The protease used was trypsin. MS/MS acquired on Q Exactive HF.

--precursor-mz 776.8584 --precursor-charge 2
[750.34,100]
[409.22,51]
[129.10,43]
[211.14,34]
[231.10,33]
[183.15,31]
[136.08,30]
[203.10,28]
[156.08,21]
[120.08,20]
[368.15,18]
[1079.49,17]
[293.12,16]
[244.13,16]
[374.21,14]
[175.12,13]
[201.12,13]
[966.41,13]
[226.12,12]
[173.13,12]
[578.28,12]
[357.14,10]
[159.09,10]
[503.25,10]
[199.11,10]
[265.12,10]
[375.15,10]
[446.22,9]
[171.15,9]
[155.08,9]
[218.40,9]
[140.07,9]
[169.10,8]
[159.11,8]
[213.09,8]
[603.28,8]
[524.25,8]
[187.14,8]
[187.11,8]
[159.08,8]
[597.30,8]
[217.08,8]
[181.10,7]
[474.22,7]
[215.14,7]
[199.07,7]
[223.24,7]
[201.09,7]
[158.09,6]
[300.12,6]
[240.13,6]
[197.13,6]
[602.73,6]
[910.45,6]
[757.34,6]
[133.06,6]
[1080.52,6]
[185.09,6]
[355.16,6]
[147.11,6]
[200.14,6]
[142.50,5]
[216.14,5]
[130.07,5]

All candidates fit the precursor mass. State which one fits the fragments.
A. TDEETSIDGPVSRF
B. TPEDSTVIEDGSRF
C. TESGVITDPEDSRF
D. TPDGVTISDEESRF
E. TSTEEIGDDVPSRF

(C)

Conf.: 0.99
Identified fragments:
- y6, 750.34
- y3, 409.22
- b2, 231.10
- a2, 203.10
- Imm-F, 120.08
- y9, 1079.49
- internal-SGV, 244.13
- y8, 966.41
- internal-SGV-H2O, 226.12
- b4-H2O, 357.14
- b4, 375.15
- a5, 446.22
- b2-H2O, 213.09
- y4, 524.25
- b5, 474.22
- b3-H2O, 300.12